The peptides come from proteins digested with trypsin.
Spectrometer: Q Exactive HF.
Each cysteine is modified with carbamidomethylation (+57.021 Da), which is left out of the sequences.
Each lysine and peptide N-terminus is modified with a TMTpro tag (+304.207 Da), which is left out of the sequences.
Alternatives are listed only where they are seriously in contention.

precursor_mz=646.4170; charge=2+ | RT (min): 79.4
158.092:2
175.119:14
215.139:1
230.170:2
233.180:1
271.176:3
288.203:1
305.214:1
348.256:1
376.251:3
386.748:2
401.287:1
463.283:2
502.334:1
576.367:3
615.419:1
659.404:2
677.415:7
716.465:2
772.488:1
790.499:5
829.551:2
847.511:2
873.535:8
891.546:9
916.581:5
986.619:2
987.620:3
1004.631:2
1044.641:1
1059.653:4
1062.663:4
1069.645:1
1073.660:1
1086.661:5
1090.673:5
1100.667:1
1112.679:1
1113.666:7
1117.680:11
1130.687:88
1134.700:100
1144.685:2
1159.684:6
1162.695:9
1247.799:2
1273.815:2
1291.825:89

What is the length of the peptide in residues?
Number of residues: 9.

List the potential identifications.
ASLTLTLLR
Reliability: 99%

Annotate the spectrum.
1291.825 is parent, 175.119 is y1, 891.546 is b6, 873.535 is b6-18, 677.415 is b4, 916.581 is y8, 790.499 is b5, 376.251 is b1, 576.367 is b3, 271.176 is y2-17, 659.404 is b4-18, 986.619 is b7-18, 1004.631 is b7, 463.283 is b2, 829.551 is y7, 716.465 is y6, 158.092 is y1-17, 348.256 is a1, 615.419 is y5, 288.203 is y2, 772.488 is b5-18, 502.334 is y4, 401.287 is y3, 305.214 is whole tag

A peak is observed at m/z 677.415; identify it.
The peak at m/z 677.415 is assigned to b4, which represents the first 4 residues (ASLT), charge 1+.

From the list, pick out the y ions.
y1, y2, y3, y4, y5, y6, y7 and y8.

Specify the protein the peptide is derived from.
Intercellular adhesion molecule 5 (Icam5, D4A435), residues 151 to 159.

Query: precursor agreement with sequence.
m/z (calc) = 646.4171; error = -0.1 ppm.